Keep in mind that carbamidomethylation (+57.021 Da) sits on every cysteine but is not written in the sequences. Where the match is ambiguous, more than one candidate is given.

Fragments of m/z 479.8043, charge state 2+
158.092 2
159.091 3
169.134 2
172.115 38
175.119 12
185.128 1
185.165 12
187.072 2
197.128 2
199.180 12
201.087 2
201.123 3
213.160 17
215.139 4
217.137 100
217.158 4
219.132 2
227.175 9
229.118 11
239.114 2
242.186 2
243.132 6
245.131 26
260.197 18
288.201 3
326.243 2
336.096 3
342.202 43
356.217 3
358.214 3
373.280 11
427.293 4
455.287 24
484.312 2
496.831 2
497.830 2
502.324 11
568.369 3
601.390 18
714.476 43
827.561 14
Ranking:
1) MLLVEIIK (confidence 99%)
Mods: none
Monoisotopic mass: 957.5933 Da
Error: +0.8 ppm
Intensity explained: 81%
Source protein: Fatty oxidation complex, alpha subunit (fabJ-1, Q5LPC8)
Taxon: Ruegeria pomeroyi
Observed mass: 957.594 Da
Order not fixed by the main ion series: I7-K8
Peak annotations:
158.092 2 unassigned
159.091 3 unassigned
169.134 2 unassigned
172.115 38 unassigned
175.119 12 unassigned
185.128 1 unassigned
185.165 12 int LV-28
187.072 2 unassigned
197.128 2 unassigned
199.180 12 int LL-28
201.087 2 unassigned
201.123 3 int VE-28
213.160 17 int LV
215.139 4 int EI-28
217.137 100 a2
217.158 4 unassigned
219.132 2 unassigned
227.175 9 int LL
229.118 11 int VE
239.114 2 unassigned
242.186 2 y2-18
243.132 6 int EI
245.131 26 b2
260.197 18 y2
288.201 3 unassigned
326.243 2 int LLV
336.096 3 unassigned
342.202 43 int LVE
356.217 3 int EII
358.214 3 b3
373.280 11 y3
427.293 4 unassigned
455.287 24 int LLVE
484.312 2 y4-18
496.831 2 unassigned
497.830 2 unassigned
502.324 11 y4
568.369 3 unassigned
601.390 18 y5
714.476 43 y6
827.561 14 y7

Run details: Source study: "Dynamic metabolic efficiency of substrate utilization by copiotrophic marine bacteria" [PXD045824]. Species in the dataset: Alteromonas macleodii and Ruegeria pomeroyi DSS-3. Protease used: trypsin. Data were collected on Orbitrap Fusion.